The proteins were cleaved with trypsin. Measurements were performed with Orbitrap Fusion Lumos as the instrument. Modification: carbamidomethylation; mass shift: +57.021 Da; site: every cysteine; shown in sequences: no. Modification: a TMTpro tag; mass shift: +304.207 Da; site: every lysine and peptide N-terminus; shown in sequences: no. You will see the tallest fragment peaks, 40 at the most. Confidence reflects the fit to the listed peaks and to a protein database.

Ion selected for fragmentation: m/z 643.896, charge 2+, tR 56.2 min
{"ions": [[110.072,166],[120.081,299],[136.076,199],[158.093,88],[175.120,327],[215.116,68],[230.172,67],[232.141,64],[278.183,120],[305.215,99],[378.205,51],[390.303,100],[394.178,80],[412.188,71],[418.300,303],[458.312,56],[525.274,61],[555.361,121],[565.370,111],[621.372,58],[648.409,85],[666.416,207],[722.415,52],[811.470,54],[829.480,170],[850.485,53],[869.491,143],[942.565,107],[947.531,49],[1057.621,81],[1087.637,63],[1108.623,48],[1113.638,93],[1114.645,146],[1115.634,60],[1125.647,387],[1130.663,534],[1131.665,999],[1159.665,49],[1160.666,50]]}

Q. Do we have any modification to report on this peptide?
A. No, none to report.

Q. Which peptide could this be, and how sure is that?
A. IFTYLIGR [99%]

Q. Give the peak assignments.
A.
mz,ion
120.081,F immonium
136.076,Y immonium
158.093,y1-NH3
175.120,y1
215.116,y2-NH3
232.141,y2
305.215,whole tag
378.205,internal TYL
390.303,a1
394.178,internal FTY-H2O
412.188,internal FTY
418.300,b1
458.312,y4
525.274,internal FTYL
565.370,b2
621.372,y5
648.409,b3-H2O
666.416,b3
811.470,b4-H2O
829.480,b4
869.491,y7
942.565,b5